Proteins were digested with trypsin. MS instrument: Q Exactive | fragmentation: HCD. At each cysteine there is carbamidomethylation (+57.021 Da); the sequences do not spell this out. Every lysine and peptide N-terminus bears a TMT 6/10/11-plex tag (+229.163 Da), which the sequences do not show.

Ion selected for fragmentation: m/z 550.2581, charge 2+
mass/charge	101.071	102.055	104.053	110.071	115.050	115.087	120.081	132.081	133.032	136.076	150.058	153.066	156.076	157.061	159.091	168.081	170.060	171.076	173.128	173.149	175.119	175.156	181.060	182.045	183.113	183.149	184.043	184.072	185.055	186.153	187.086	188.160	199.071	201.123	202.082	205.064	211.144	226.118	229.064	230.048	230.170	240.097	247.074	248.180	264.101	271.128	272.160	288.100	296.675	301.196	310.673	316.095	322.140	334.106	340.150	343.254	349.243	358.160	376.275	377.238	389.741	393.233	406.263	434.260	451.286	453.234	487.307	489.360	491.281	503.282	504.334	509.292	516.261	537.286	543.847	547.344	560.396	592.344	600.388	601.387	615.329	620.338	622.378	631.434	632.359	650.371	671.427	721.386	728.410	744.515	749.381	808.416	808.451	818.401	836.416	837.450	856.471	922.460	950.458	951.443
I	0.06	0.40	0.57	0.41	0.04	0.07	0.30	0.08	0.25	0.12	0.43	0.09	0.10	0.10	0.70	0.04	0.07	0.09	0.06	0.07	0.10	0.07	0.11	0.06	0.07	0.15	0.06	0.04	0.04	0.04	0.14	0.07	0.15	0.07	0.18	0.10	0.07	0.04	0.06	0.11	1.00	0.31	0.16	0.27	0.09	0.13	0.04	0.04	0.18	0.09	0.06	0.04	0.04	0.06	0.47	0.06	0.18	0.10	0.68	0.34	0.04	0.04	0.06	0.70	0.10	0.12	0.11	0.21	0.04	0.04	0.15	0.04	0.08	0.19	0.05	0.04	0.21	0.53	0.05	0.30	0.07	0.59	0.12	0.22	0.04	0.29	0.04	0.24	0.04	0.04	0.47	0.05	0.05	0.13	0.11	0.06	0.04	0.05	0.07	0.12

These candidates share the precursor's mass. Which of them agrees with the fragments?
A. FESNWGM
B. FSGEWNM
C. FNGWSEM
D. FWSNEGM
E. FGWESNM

(E)

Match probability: 98%
Labelled peaks: y_1 = 150.058; y_2 = 264.101; b_1 = 377.238; b_2 = 434.260; b_3 = 620.338; b_4 = 749.381; b_5 = 836.416; b_6 = 950.458; y_2-NH3 = 247.074; y_3-NH3 = 334.106; b_5-H2O = 818.401; a_1 = 349.243; a_2 = 406.263; a_3 = 592.344; a_4 = 721.386; a_5 = 808.416; a_6 = 922.460; immonium E = 102.055; immonium M = 104.053; immonium F = 120.081; immonium W = 159.091; cleaved tag = 230.170